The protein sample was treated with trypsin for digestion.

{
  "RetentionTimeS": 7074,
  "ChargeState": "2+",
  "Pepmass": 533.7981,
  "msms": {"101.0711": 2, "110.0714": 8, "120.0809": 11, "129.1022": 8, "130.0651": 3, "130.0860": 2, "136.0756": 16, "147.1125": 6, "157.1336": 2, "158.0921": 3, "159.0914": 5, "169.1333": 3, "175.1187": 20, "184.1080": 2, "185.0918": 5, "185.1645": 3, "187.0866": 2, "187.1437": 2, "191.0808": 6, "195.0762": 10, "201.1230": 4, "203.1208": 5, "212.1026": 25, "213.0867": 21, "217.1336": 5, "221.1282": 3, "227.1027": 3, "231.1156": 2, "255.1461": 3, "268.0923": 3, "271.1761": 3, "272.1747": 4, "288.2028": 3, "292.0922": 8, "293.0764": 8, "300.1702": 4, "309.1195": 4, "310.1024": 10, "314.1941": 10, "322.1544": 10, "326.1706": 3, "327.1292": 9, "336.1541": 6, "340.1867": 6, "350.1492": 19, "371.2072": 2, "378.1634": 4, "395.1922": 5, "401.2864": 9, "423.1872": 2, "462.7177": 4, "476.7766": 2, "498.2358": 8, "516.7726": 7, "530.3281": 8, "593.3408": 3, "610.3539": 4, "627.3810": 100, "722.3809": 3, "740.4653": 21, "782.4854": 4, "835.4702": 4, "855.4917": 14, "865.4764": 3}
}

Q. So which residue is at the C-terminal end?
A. That is arginine (R).

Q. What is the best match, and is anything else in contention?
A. NPDIPELLR, 99%

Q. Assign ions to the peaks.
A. 627.38 y5+ | 212.10 b2+ | 740.47 y6+ | 213.09 internal-PD | 175.12 y1+ | 855.49 y7+ | 195.08 b2-NH3+ | 310.10 b3-NH3+ | 314.19 y5++ | 401.29 y3+ | 327.13 b3+ | 530.33 y4+ | 340.19 internal-IPE | 185.09 internal-PD-CO | 309.12 b3-H2O+ | 610.35 y5-NH3+ | 227.10 internal-PE | 288.20 y2+ | 326.17 internal-PDI | 158.09 y1-NH3+ | 271.18 y2-NH3+ | 423.19 b4-NH3+ | 184.11 a2+ | 476.78 y8++

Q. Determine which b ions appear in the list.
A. b2 and b3.

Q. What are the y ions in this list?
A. y1, y2, y3, y4, y5, y6, y7 and y8.